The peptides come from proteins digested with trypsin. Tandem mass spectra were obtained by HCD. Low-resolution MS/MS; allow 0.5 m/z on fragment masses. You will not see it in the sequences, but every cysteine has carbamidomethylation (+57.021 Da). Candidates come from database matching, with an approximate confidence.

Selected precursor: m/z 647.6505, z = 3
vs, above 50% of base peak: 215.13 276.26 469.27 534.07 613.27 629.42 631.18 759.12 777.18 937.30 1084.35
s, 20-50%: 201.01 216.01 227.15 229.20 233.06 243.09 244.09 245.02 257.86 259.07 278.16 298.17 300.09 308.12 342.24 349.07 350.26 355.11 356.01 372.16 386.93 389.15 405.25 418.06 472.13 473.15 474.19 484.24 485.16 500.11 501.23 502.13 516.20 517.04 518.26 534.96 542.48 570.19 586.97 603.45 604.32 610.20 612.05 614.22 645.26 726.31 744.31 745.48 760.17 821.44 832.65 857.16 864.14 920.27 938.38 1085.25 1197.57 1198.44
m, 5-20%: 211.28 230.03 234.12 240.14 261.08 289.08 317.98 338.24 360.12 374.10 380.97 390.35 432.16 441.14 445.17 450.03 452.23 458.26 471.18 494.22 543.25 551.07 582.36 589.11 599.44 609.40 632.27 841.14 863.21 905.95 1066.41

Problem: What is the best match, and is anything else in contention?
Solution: EIFQLLLFCQDEEEK, probability 99%

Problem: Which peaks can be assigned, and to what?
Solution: 937.30 [y7], 276.26 [y2], 1084.35 [y8], 631.18 [b5], 777.18 [y6], 613.27 [b5-H2O], 534.07 [y4], 469.27 [y7(2+)], 215.13 [a2], 744.31 [b6], 243.09 [b2], 726.31 [b6-H2O], 938.38 [y7 M+1], 372.16 [b3-H2O], 405.25 [y3], 1085.25 [y8 M+1], 518.26 [b4], 534.96 [y4 M+1], 632.27 [b5 M+1], 599.44 [y9(2+)]

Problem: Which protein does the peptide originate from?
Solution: Putative phosphatase YkrA (ykrA, Q45494), residues 142 to 156.

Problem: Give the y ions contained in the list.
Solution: y2, y3, y4, y6, y7, y8 and y9.

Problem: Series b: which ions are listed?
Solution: b2, b4, b5 and b6.

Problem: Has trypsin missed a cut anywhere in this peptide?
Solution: No site was missed.